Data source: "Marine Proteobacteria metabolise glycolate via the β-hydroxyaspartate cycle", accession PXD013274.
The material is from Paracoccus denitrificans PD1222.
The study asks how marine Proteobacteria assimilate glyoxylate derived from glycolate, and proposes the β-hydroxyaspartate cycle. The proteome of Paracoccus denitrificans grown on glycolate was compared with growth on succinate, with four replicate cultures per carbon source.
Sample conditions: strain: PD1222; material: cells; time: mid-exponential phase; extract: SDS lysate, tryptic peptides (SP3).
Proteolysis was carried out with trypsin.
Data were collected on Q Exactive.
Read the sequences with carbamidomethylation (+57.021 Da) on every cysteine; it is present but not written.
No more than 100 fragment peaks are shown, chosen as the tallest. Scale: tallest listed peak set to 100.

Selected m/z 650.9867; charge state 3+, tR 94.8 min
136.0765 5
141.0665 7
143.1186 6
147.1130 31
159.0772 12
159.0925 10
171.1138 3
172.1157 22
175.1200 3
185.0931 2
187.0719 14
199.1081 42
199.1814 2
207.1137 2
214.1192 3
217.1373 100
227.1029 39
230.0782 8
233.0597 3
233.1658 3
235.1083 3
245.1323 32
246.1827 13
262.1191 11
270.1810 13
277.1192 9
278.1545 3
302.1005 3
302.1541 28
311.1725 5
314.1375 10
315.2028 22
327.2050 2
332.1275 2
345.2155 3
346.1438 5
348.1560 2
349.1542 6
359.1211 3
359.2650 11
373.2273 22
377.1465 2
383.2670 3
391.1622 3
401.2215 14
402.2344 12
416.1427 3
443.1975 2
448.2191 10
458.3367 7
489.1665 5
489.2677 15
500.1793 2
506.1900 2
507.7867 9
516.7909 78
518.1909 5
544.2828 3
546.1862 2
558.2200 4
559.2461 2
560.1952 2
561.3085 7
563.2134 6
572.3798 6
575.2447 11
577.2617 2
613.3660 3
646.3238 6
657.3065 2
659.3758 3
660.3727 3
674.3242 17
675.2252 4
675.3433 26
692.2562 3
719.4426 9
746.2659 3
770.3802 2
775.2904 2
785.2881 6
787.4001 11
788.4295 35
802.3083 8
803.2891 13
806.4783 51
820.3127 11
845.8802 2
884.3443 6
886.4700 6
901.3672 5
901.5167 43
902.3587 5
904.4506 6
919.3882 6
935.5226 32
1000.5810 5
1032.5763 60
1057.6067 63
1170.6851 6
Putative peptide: GEDNFEAGVPESFNVLVK [0.99]
Chemical formula: C87H131N21O30
Theoretical neutral mass: 1949.9371 Da
Error: +0.6 ppm
Explained intensity: 38%
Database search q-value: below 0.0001
Measured neutral mass: 1949.938 Da
Identified fragments: 147.1130: y1; 159.0772: a2; 187.0719: b2; 246.1827: y2; 302.1005: b3; 314.1375: PES internal; 327.2050: NVL internal; 348.1560: FEA internal; 349.1542: SFN internal; 359.1211: EDN internal; 359.2650: y3; 377.1465: DNF internal; 391.1622: NFE internal; 416.1427: b4; 448.2191: SFNV internal; 458.3367: y4; 506.1900: EDNF internal; 507.7867: y9-H2O^2; 516.7909: y9^2; 546.1862: b5-NH3; 563.2134: b5; 572.3798: y5; 575.2447: PESFN internal; 675.2252: b6-NH3; 692.2562: b6; 719.4426: y6; 746.2659: b7-NH3; 802.3083: b8-H2O; 803.2891: b8-NH3; 806.4783: y7; 820.3127: b8; 901.3672: b9-H2O; 902.3587: b9-NH3; 919.3882: b9; 935.5226: y8; 1032.5763: y9
Probably mixed in: MIGVILWSSPAK (2+), giving 245.1323: b2; 302.1541: b3; 315.2028: y3; 401.2215: b4; 402.2344: y4; 489.2677: y5; 788.4295: y7; 901.5167: y8; 1000.5810: y9; 1057.6067: y10; 1170.6851: y11